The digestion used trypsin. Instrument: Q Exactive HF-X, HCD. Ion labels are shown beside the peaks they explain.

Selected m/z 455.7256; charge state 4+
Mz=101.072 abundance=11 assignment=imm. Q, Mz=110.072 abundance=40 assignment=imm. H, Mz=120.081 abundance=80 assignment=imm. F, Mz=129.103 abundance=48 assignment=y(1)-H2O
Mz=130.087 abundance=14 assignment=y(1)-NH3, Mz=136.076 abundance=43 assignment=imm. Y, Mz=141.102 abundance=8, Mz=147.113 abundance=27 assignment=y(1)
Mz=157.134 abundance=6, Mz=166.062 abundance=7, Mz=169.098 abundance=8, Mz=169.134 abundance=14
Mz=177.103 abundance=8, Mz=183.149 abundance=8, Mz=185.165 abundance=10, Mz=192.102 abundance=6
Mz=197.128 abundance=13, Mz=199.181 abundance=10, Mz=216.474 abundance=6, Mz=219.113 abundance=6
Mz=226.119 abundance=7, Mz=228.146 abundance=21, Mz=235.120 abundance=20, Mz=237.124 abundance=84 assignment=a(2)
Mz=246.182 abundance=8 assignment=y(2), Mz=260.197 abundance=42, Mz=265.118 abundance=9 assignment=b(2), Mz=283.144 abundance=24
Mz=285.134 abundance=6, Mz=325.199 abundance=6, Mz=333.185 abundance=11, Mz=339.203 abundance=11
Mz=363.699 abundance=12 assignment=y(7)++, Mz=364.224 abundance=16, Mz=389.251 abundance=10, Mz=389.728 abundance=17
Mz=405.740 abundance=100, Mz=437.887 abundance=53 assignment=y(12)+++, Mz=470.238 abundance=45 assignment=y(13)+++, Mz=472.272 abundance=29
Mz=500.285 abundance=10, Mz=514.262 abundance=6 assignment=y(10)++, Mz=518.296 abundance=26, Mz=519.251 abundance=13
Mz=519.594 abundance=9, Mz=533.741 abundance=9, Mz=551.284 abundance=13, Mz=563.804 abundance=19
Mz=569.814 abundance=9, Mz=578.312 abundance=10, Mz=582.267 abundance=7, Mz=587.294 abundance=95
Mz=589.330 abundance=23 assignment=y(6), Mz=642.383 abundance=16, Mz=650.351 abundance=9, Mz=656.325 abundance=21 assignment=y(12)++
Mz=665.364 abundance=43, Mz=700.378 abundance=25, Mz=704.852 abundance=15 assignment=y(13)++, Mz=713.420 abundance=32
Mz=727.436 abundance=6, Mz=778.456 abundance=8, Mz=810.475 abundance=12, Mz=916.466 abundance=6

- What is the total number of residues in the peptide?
  The peptide has 16 residues.

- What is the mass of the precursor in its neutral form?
  Taking the proton mass 1.00728 off the m/z and then multiplying by 4 gives 1818.873 Da.

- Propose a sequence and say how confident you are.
  TYFPHFDVSHGSAQVK (prob. 0.99)
Probably co-isolated: RAPFDLFENKK [z=3] - 228.146: b(2) | 325.199: b(3) | 389.251: y(3) | 518.296: y(4) | 587.294: b(5) | 665.364: y(5) | 700.378: b(6)